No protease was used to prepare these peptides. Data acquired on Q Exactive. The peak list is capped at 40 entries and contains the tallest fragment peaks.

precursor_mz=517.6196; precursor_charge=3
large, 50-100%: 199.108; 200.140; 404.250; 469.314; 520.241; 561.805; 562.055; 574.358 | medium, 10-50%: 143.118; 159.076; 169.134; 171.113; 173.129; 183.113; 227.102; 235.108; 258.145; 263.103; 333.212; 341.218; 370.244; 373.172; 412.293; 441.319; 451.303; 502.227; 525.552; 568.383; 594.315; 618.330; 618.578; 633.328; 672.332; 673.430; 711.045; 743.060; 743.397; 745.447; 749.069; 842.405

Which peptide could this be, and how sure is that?
- TGVDFIGSTVGLAKVS | 0.99

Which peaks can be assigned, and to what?
y6 at 574.36, b5 at 520.24, y4 at 404.25, b2 at 159.08, b4 at 373.17, y3 at 333.21, b7-H2O at 672.33, internal-GLAK at 370.24, b5-H2O at 502.23, b3 at 258.15, internal-VGLA at 341.22, internal-LAKV at 412.29, b6 at 633.33, y7 at 673.43